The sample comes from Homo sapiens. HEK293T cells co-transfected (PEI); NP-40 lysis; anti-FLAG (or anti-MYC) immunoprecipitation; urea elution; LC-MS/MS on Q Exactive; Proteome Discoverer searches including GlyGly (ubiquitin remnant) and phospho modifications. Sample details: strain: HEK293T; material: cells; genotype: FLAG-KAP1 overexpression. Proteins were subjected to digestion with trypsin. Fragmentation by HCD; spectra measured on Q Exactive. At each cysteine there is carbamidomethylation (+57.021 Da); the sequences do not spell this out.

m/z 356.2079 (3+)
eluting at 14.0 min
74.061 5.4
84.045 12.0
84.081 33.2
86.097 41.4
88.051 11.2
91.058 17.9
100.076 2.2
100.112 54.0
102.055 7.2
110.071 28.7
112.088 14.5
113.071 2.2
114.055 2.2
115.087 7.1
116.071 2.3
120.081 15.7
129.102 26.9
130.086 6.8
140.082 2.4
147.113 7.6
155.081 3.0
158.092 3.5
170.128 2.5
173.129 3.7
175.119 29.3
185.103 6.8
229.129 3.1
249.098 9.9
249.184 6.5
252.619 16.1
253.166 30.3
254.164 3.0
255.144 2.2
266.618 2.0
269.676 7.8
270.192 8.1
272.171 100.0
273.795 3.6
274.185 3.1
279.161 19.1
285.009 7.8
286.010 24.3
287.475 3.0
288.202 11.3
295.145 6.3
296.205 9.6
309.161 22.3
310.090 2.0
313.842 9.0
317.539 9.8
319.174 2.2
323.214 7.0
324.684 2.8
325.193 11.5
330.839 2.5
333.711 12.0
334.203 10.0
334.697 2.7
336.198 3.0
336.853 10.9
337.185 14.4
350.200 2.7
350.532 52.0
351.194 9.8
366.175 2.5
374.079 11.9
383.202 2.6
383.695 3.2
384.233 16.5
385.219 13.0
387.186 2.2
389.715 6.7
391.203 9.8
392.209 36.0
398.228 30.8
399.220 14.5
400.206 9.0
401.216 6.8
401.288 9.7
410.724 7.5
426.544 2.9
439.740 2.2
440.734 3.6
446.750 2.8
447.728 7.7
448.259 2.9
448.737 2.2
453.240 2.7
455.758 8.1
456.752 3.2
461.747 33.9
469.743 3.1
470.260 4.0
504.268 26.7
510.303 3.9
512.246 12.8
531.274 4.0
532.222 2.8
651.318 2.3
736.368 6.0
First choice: TTPVWPIPR (prob. 45%)
Neutral mass: 1065.602 Da
Fragment assignments: y1 175.119, y2 272.171, y5++ 334.697, y6++ 384.233, b4 399.220, y1-NH3 158.092, y2-NH3 255.144, a1 74.061, parent-H2O+++ 350.200, parent-NH3+++ 350.532, imm. L/I 86.097, imm. R-NH3 112.088